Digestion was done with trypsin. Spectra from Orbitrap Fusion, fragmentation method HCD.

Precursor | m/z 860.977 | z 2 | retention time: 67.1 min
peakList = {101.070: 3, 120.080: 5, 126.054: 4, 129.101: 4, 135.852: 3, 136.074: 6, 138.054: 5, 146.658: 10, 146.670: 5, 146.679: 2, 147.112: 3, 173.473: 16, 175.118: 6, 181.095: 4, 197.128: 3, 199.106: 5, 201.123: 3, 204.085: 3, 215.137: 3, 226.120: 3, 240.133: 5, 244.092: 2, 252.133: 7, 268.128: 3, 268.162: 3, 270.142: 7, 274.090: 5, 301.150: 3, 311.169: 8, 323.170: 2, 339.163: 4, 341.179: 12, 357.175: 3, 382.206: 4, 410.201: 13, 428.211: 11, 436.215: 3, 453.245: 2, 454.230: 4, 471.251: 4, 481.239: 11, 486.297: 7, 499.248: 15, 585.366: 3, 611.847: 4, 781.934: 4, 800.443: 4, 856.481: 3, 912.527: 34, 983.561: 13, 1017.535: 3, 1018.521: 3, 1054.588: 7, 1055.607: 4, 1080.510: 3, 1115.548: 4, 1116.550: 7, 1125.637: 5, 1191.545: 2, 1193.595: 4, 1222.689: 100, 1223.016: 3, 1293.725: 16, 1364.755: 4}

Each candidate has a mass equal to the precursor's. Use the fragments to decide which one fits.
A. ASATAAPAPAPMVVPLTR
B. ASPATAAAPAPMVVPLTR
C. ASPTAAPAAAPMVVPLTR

Option C, ASPTAAPAAAPMVVPLTR.

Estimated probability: 0.99
Peaks accounted for: 175.118 y1 | 181.095 internal PT-H2O | 197.128 internal VP | 199.106 internal PT | 215.137 internal LT | 240.133 internal AAP | 252.133 internal PTA-H2O | 270.142 internal PTA | 311.169 internal AAPA | 339.163 b4-H2O | 341.179 internal PTAA | 357.175 b4 | 410.201 b5-H2O | 428.211 b5 | 471.251 a6 | 481.239 b6-H2O | 486.297 y4 | 499.248 b6 | 585.366 y5 | 611.847 y12 2+ | 781.934 y16 2+ | 912.527 y8 | 983.561 y9 | 1125.637 y11 | 1222.689 y12 | 1293.725 y13 | 1364.755 y14